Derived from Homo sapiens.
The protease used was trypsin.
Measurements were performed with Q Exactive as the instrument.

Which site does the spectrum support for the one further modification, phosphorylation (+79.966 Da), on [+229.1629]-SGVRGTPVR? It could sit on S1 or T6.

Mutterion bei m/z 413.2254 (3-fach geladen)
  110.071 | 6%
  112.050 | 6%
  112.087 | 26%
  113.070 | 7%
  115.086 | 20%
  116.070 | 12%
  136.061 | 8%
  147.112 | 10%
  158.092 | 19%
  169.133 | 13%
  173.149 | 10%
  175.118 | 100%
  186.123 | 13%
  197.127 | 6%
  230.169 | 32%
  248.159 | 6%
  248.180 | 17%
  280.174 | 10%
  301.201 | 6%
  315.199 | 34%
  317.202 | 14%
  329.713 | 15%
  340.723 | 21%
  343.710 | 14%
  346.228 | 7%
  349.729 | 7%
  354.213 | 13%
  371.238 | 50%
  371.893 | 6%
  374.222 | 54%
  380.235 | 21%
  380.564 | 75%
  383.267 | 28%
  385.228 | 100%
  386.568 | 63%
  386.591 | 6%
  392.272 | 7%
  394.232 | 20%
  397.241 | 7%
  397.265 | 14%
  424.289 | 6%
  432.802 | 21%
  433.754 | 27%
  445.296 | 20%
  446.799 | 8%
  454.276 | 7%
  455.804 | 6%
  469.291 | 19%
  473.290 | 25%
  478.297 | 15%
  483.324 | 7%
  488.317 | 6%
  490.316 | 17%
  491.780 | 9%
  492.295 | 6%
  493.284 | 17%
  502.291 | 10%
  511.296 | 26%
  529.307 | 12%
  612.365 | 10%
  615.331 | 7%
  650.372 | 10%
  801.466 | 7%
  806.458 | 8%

The ions b4(2+) at 315.199, b2 at 374.222 and b3 at 473.290 fit T6 and not S1. The modified site is T6, giving [+229.1629]-SGVRGT[+79.9663]PVR.

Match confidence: confident, 99%
Peak identities:
112.087  immonium R-17
158.092  y1-17
169.133  internal-PV-28
175.118  y1
186.123  y3(2+)
197.127  internal-PV
230.169  cleaved tag
315.199  b4(2+)
317.202  b1
343.710  b5(2+)
346.228  a2
354.213  y3-17
371.238  y3
374.222  b2
380.564  precursor-98(3+)
385.228  b6-98(2+)
433.754  b7-98(2+)
445.296  a3
454.276  y4-98
473.290  b3
511.296  y5-98
612.365  b4-17